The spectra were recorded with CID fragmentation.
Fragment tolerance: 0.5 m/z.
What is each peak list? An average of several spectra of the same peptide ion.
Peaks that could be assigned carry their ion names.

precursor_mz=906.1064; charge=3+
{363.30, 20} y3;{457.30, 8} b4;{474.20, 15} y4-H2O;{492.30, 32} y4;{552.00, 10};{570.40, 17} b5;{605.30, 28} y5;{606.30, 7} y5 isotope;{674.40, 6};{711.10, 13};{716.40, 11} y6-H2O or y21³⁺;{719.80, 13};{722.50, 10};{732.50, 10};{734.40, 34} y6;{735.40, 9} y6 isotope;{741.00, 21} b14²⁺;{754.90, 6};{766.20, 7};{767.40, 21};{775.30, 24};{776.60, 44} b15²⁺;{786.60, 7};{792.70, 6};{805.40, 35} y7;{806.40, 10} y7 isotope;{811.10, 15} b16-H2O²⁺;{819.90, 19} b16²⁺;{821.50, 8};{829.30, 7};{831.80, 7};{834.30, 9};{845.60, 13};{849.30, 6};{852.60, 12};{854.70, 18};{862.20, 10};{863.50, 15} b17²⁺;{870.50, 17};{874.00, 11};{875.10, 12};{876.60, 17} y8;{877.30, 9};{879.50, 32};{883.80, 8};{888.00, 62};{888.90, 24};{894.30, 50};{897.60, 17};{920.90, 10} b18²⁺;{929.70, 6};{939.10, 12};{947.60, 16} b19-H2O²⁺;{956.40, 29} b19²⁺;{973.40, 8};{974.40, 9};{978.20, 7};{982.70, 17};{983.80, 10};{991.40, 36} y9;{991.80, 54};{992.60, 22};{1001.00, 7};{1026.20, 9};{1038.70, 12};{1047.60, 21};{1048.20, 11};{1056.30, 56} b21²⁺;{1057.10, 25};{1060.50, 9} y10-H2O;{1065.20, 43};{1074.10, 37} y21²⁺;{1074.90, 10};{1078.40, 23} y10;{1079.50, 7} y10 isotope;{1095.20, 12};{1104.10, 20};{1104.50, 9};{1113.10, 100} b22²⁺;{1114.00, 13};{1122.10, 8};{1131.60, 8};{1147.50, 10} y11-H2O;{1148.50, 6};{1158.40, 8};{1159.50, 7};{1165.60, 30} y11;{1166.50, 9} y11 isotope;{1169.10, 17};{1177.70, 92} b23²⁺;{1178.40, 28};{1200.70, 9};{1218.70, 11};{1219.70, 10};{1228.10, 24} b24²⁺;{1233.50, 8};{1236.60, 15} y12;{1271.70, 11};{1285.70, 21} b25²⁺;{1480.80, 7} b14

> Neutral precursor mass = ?
Taking the proton mass 1.00728 off the m/z and then multiplying by 3 gives 2715.297 Da.

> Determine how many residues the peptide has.
It has 26 residues.

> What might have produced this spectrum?
  ITELIPPKEDADSAASSDAAELETDK (firm, 99%)

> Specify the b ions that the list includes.
b4, b5, b14, b15, b16, b17, b18, b19, b21, b22, b23, b24 and b25.

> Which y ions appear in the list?
y3, y4, y5, y6, y7, y8, y9, y10, y11, y12 and y21.

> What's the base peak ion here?
The peak at m/z 1113.10 is b22²⁺: the first 22 residues (ITELIPPKEDADSAASSDAAEL), charge 2+.